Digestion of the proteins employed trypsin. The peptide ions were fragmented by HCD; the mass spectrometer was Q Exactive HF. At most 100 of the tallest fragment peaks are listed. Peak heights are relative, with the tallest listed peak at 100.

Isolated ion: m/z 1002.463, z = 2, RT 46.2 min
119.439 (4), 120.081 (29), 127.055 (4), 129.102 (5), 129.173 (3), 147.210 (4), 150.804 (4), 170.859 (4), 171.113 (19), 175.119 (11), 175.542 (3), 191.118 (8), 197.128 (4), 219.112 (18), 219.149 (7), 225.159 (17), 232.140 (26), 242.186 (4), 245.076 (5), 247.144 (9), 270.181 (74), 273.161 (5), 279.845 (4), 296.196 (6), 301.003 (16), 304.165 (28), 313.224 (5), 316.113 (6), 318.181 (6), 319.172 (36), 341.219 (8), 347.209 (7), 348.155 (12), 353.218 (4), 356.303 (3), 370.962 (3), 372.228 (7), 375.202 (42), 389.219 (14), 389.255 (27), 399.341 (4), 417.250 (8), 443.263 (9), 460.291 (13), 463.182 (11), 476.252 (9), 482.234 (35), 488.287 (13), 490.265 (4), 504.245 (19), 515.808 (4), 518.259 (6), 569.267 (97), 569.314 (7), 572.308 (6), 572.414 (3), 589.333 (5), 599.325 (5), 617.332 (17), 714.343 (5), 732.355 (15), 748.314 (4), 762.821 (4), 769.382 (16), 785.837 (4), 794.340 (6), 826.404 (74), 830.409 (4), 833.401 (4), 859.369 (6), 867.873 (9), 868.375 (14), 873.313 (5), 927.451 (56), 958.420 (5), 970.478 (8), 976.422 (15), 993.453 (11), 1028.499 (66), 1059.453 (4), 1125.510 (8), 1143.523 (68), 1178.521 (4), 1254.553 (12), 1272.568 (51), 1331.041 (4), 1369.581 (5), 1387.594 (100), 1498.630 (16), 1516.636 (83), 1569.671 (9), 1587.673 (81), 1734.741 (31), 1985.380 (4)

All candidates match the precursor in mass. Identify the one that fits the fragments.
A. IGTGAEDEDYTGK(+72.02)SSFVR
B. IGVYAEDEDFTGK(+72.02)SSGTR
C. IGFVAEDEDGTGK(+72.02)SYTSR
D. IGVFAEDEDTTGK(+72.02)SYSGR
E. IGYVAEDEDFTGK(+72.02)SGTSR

Answer: D

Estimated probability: 90%
Annotation:
120.081  imm(F)
171.113  b_2
175.119  y_1
191.118  internal-FA-CO
219.112  internal-FA
219.149  internal-VF-CO
232.140  y_2
242.186  a_3
245.076  internal-ED
247.144  internal-VF
270.181  b_3
304.165  internal-GVF
316.113  internal-AED
318.181  internal-VFA
319.172  y_3
348.155  internal-FAE
375.202  internal-GVFA
389.255  a_4
417.250  b_4
460.291  a_5
463.182  internal-FAED
482.234  y_4
488.287  b_5
569.267  y_5
589.333  a_6
617.332  b_6
714.343  b_7-H2O
732.355  b_7
769.382  y_6
794.340  y_14++
826.404  y_7
859.369  y_15-NH3++
867.873  y_15++
868.375  y_15++ 13C
927.451  y_8
958.420  b_9-H2O
976.422  b_9
993.453  precursor-H2O++
1028.499  y_9
1059.453  b_10-H2O
1125.510  y_10-H2O
1143.523  y_10
1178.521  b_11
1254.553  y_11-H2O
1272.568  y_11
1369.581  y_12-H2O
1387.594  y_12
1498.630  y_13-H2O
1516.636  y_13
1569.671  y_14-H2O
1587.673  y_14
1734.741  y_15